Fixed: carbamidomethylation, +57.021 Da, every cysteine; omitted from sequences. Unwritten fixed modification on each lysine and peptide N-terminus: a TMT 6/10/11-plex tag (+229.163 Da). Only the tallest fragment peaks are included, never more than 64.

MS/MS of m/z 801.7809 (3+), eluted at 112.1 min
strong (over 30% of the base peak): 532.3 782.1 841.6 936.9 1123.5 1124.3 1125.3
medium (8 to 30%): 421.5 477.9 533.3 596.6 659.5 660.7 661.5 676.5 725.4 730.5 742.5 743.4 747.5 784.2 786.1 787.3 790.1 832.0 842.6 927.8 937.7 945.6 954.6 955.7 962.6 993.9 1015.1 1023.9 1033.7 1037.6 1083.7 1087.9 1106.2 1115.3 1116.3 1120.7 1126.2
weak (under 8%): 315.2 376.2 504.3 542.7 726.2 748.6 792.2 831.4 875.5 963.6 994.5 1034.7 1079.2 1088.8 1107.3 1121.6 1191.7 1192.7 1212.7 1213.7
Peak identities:
ion	m/z
y16++ or b17++	936.9
b6	841.6
y13++	782.1
b3 or y2	532.3
b5	742.5
y10++	596.6
b6 isotope	842.6
b6++	421.5
b7	954.6
y11++	660.7
y7	962.6
y4-NH3	659.5
y9	1120.7
b8	1083.7
y17++	993.9
y7-NH3	945.6
y5-NH3	730.5
b7 isotope	955.7
y16-H2O++ or b17-H2O++	927.8
y4	676.5
y12++ or b5-NH3	725.4
b5 isotope	743.4
y8	1033.7
y5	747.5
a3	504.3
y9 isotope	1121.6
y8 isotope	1034.7
y6	875.5
y7 isotope	963.6
y10	1191.7
y1	376.2
b4++	315.2
b9	1212.7
y14++	831.4
Plausible peptides:
1. TSNPLVLEEASASQAGSRK [0.99]
Molecular formula: C96[13C]8H177N27[15N]2O35
Monoisotopic mass: 2402.3171 Da
Precursor mass error: +1.6 ppm
Intensity explained: 48%
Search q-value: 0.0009
Protein match: ATP-binding cassette sub-family F member 3 (Abcf3, Q8K268)
Taxon: Mus musculus
Observed mass: 2402.321 Da
Residues the ladder does not order: T1-S2, N3-P4, G16-R18

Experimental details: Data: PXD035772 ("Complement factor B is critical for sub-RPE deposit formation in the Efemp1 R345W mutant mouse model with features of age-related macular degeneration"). Species of origin: Mus musculus. The proteins had been digested by trypsin. The measurements used Orbitrap Fusion Lumos as the mass spectrometer and CID for fragmentation. Low-resolution MS/MS; allow 0.5 m/z on fragment masses.